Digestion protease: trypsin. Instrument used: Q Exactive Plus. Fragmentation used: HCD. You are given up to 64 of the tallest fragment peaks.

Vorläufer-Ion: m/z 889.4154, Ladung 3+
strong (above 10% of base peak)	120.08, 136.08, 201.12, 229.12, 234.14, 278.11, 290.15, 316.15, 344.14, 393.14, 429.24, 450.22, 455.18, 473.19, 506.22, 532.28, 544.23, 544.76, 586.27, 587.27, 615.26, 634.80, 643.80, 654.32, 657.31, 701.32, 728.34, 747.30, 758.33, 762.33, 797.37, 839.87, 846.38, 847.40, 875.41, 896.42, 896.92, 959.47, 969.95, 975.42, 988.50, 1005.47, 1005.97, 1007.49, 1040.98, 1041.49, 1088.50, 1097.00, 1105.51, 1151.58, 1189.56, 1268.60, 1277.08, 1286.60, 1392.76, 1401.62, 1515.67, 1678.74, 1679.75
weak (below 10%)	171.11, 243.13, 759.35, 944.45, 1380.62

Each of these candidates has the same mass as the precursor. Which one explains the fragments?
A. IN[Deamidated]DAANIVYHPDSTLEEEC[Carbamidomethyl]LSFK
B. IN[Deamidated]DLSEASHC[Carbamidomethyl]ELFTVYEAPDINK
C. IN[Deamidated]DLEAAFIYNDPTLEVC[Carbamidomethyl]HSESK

Candidate C. Matched b and y fragment ions: 5 for A, 6 for B and 31 for C.

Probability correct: 99%
Annotation:
1286.60,y_11+
643.80,y_11++
344.14,b_3+
136.08,imm. Y
975.42,y_8+
875.41,b_8+
846.38,y_7+
839.87,y_14++
969.95,y_16++
747.30,y_6+
1088.50,y_9+
1041.49,y_18++ iso1
587.27,y_5+
393.14,internal YND
1679.75,y_14+ iso1
1515.67,y_13+
473.19,internal N[Deamidated]DLE
1005.97,y_17++ iso1
988.50,b_9+
234.14,y_2+
586.27,b_5+
120.08,imm. F
1189.56,y_10+
1678.74,y_14+
1105.51,y_19++
1040.98,y_18++
1005.47,y_17++
290.15,internal AAF
1401.62,y_12+
229.12,b_2+
201.12,a_2+
450.22,y_4+
1277.08,y_22++
506.22,internal IYND
1268.60,y_11-H2O+
657.31,b_6+
278.11,internal YN
701.32,y_12++
728.34,b_7+
896.42,y_15++
544.76,y_9++
1097.00,y_19-NH3++
316.15,a_3+
758.33,y_13++
634.80,y_11-H2O++
1380.62,b_12+
243.13,internal LE